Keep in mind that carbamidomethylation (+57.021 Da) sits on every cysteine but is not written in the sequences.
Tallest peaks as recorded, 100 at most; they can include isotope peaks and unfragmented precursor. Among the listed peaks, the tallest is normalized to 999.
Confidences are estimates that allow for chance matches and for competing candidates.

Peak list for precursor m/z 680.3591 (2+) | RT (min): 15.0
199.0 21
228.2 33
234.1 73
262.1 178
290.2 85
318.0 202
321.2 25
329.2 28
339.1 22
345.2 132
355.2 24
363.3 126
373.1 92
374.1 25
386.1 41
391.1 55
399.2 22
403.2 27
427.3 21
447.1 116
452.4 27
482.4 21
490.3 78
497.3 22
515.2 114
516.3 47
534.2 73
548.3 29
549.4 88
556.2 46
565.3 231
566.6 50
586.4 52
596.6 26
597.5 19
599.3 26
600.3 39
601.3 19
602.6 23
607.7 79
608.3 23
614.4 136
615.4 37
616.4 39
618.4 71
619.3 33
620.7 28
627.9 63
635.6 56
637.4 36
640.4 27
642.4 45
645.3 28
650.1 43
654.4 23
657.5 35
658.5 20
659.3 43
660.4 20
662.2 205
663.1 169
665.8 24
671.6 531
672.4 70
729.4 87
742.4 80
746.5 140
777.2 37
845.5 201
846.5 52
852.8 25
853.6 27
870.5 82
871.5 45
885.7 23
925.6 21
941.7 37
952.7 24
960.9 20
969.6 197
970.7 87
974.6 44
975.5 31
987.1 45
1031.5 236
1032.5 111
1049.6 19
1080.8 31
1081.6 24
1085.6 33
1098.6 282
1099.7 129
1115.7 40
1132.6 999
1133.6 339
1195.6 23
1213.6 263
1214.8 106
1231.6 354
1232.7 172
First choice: KVTGEVQQVEDK
Probability: 0.99
Mods: none
Calculated monoisotopic mass: 1358.7042 Da
Mass error: -0.4 ppm
Matched intensity: 62%
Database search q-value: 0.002
From protein: Small ribosomal subunit protein bS1 (rpsA, Q99U14)
Location: 18-29
Order not shown by the fragments: G4-E5
Explained peaks: 1132.6 y10+; 671.6 precursor-H2O++; 1231.6 y11+; 1133.6 y10+ M+1; 1098.6 b10+; 1213.6 b11+; 1031.5 y9+; 845.5 y7+; 969.6 b9+; 262.1 y2+; 1232.7 y11+ M+1; 746.5 y6+; 614.4 b6+; 1099.7 b10+ M+1; 515.2 b5+; 1032.5 y9+ M+1; 1214.8 b11+ M+1; 373.1 y3-H2O+; 729.4 y6-NH3+; 970.7 b9+ M+1; 870.5 b8+; 742.4 b7+; 490.3 y4+; 618.4 y5+; 586.4 a6+; 846.5 y7+ M+1; 871.5 b8+ M+1; 600.3 y5-H2O+; 615.4 b6+ M+1; 228.2 b2+; 619.3 y5+ M+1; 329.2 b3+; 1195.6 b11-H2O+; 497.3 b5-H2O+

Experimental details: The sample originates from Staphylococcus aureus subsp. aureus str. Newman. Conditions of this sample: strain: Newman; material: cells; medium: chemically defined medium without methionine; treatment: methionine addition after methionine deprivation; dose: 10 mM methionine; time: 240 min after methionine addition; method: Orbitrap Elite, label-free. Enzymatic digestion was performed using trypsin. Fragmentation by CID. Fragment masses are of low resolution, good to about 0.5 m/z.